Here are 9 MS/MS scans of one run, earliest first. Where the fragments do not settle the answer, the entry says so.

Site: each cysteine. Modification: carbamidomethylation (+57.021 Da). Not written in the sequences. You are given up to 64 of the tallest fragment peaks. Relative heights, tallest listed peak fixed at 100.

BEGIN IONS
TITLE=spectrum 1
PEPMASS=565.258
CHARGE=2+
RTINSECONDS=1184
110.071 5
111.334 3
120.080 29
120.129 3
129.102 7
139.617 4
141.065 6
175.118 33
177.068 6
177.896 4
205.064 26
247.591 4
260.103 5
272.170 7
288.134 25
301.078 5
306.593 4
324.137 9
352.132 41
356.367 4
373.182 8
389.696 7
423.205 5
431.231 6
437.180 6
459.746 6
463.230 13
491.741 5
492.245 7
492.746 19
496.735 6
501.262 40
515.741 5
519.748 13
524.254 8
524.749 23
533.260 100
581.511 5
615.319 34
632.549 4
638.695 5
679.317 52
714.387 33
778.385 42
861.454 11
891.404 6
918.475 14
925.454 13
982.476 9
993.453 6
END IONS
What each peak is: 175.118: y1 +R; 437.180: y3 +M[Oxidation]D; 679.317: y5 +NK; 778.385: y6 +V; 389.696: y6^2; 925.454: y7 +F; 463.230: y7^2; 982.476: y8 +G; 491.741: y8^2; 205.064: b2 +M[Oxidation]G; 352.132: b3 +F; 373.182: y3-64; 615.319: y5-64; 714.387: y6-64; 861.454: y7-64; 431.231: y7-64^2; 918.475: y8-64; 459.746: y8-64^2; 141.065: b2-64; 288.134: b3-64; 891.404: b8-64; 177.068: a2; 324.137: a3; 533.260: precursor-64^2; 120.080: F immonium
ID: M[Oxidation]GFVNKM[Oxidation]DR (confidence 99%)
Mods: oxidation on M1 and oxidation on M7; Share of listed intensity explained: 73%; Cleavages seen: 6 of 8; Neutral mass: 1128.501 Da

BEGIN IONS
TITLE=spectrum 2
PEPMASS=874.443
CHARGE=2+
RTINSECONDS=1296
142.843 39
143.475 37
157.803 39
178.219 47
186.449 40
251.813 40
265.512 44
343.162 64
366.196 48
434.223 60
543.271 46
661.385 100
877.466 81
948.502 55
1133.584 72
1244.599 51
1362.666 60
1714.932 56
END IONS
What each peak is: 434.223: y4; 661.385: y6 +VK; 877.466: y8 +TD; 948.502: y9 +A; 1133.584: y11 +NA; 1362.666: y13 +TQ; 1244.599: y12-17
ID: AKDATQNAATDVKDATK (confidence 90%)
Mods: none; Share of listed intensity explained: 49%; Cleavages seen: 6 of 16; Neutral mass: 1746.871 Da

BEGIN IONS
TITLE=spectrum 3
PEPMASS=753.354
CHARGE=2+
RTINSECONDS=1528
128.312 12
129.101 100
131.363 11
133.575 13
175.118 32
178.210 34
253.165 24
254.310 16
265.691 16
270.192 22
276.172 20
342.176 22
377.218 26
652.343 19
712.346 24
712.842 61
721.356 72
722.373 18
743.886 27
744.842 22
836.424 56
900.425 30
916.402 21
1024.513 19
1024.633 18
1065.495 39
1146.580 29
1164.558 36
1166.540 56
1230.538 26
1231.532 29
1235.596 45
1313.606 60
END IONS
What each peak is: 175.118: y1 +R; 652.343: y5; 900.425: y7 +M[Oxidation]T; 1230.538: y10 +TND; 276.172: b2 +KF; 377.218: b3 +T; 270.192: y2-18; 836.424: y7-64; 1065.495: y9-64; 1166.540: y10-64; 1313.606: b11-18; 721.356: precursor-64^2; 744.842: precursor-17^2; 1231.532: y10 13C
ID: KFTNDM[Oxidation]TSYNIR (confidence 90%)
Mods: oxidation on M6; Share of listed intensity explained: 48%; Cleavages seen: 5 of 11; Neutral mass: 1504.693 Da

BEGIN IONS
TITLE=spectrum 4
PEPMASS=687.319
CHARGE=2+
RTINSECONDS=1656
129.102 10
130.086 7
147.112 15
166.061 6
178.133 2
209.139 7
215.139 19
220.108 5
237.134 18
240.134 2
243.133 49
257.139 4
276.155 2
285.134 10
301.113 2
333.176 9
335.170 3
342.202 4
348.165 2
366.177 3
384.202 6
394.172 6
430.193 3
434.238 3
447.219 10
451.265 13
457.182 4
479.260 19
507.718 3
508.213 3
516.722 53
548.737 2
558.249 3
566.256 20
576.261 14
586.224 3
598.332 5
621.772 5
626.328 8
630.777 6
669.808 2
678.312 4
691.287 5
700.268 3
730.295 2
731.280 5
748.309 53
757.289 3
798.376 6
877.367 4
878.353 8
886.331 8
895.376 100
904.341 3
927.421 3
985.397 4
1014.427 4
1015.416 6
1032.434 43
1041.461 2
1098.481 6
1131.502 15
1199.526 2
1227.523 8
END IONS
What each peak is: 147.112: y1 +K; 276.155: y2 +E; 333.176: y3 +G; 447.219: y4 +N; 576.261: y5 +E; 691.287: y6 +D; 748.309: y7 +G; 895.376: y8 +F; 1032.434: y9 +H; 516.722: y9^2; 1131.502: y10 +V; 566.256: y10^2; 630.777: y11^2 +E; 243.133: b2 +IE; 342.202: b3 +V; 479.260: b4 +H; 626.328: b5 +F; 798.376: b7 +GD; 927.421: b8 +E; 1041.461: b9 +N; 1098.481: b10 +G; 1227.523: b11 +E; 129.102: y1-18; 130.086: y1-17; 430.193: y4-17; 558.249: y5-18; 730.295: y7-18; 731.280: y7-17; 877.367: y8-18; 878.353: y8-17; 1014.427: y9-18; 1015.416: y9-17; 507.718: y9-18^2; 508.213: y9-17^2; 621.772: y11-18^2; 215.139: a2; 451.265: a4; 598.332: a5; 1199.526: a11; 678.312: precursor-18^2; 209.139: int. VH-28; 237.134: int. VH; 257.139: int. HF-28; 285.134: int. HF; 301.113: int. ENG; 348.165: int. EVH-18; 366.177: int. EVH; 384.202: int. VHF; 457.182: int. HFGD
ID: IEVHFGDENGEK (confidence 99%)
Mods: none; Share of listed intensity explained: 92%; Cleavages seen: 11 of 11; Neutral mass: 1372.623 Da

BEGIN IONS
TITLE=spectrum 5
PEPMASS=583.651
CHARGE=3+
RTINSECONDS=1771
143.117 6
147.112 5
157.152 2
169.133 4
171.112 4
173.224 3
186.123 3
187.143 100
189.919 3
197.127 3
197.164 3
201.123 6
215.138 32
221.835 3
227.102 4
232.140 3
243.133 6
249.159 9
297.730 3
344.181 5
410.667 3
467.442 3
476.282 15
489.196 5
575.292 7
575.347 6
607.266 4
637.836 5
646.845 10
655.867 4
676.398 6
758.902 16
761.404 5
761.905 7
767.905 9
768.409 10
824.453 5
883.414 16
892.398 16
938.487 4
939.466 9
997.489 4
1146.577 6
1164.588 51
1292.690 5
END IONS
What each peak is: 147.112: y1 +K; 476.282: y4 +SNK; 575.347: y5 +V; 676.398: y6 +T; 938.487: y8 +FD; 1164.588: y10 +PE; 1292.690: y11 +K; 646.845: y11^2; 767.905: y13^2 +EI; 824.453: y14^2 +L; 215.138: b2 +TL; 344.181: b3 +E; 1146.577: y10-18; 637.836: y11-18^2; 758.902: y13-18^2; 197.127: b2-18; 187.143: a2; 201.123: int. TV; 227.102: int. PE; 243.133: int. LE; 489.196: int. PEFD; 768.409: y13^2 13C
ID: TLEIKPEFDTVSNKK (confidence 99%)
Mods: none; Share of listed intensity explained: 71%; Cleavages seen: 10 of 14; Neutral mass: 1747.931 Da

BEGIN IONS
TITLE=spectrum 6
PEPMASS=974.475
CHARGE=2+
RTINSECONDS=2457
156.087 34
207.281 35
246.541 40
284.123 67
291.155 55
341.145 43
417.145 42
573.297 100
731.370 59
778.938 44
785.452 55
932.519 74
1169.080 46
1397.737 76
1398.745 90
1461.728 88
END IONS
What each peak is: 573.297: y6; 785.452: y8 +VL; 932.519: y9 +F; 1461.728: y14; 731.370: y14^2; 1397.737: y14-64; 284.123: b3-18; 417.145: int. PGDM[Oxidation]; 1398.745: y14-64 13C
ID: ATEANPGDM[Oxidation]IFVLSGPANK (confidence 60%) or none of these (confidence 40%)
Neutral mass: 1946.935 Da

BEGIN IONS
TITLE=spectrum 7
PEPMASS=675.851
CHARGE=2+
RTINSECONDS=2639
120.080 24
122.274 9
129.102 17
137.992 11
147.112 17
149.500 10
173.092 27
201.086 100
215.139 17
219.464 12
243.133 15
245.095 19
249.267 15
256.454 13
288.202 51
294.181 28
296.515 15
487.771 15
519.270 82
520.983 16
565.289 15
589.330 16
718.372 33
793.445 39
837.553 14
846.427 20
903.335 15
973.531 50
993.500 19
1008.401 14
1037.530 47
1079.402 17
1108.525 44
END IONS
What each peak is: 147.112: y1 +K; 294.181: y2 +F; 793.445: y7; 1037.530: y9 +PM[Oxidation]; 519.270: y9^2; 201.086: b2 +AE; 129.102: y1-18; 973.531: y9-64; 173.092: a2; 215.139: int. TL; 243.133: int. EI; 245.095: int. PM[Oxidation]; 120.080: F immonium
ID: AEIPM[Oxidation]TLDAVFK (confidence 90%)
Mods: oxidation on M5; Share of listed intensity explained: 56%; Cleavages seen: 5 of 11; Neutral mass: 1349.687 Da

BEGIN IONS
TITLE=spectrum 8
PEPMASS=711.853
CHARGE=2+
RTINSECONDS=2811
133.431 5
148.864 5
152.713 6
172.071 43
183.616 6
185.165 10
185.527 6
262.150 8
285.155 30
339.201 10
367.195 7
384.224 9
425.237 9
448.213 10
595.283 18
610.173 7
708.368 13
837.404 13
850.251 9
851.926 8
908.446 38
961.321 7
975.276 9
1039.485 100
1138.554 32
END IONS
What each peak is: 262.150: y2 +SR; 448.213: y4 +GE; 595.283: y5 +F; 708.368: y6 +I; 837.404: y7 +E; 908.446: y8 +A; 1039.485: y9 +M; 1138.554: y10 +V; 172.071: b2 +GN; 285.155: b3 +L; 384.224: b4 +V; 367.195: b4-17
ID: GNLVMAEIFGESR (confidence 99%)
Mods: none; Share of listed intensity explained: 77%; Cleavages seen: 9 of 12; Neutral mass: 1421.691 Da

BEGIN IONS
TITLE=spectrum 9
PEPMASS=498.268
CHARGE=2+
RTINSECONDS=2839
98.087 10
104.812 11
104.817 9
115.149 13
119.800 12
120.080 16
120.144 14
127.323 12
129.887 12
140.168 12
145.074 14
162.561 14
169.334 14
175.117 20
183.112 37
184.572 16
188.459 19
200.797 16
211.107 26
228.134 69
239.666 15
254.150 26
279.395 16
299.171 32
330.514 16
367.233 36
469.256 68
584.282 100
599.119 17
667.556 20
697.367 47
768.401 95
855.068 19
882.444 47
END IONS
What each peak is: 175.117: y1 +R; 469.256: y3 +FF; 584.282: y4 +D; 697.367: y5 +L; 768.401: y6 +A; 882.444: y7 +N; 228.134: b2 +LN; 299.171: b3 +A; 211.107: b2-17; 120.080: F immonium
ID: LNALDFFR (confidence 99%)
Mods: none; Share of listed intensity explained: 57%; Cleavages seen: 6 of 7; Neutral mass: 994.521 Da

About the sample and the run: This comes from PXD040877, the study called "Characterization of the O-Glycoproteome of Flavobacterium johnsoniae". In terms of species, the sample is from Flavobacterium johnsoniae UW101. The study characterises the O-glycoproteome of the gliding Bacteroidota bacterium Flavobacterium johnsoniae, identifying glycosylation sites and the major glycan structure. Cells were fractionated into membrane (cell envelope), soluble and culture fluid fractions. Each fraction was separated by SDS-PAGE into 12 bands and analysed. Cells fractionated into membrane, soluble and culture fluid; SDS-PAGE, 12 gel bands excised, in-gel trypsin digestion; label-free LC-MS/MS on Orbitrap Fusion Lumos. Sample details: strain: UW101; extract: SDS-PAGE gel bands, trypsin digest. Proteins were digested with trypsin. Run on Orbitrap Fusion Lumos.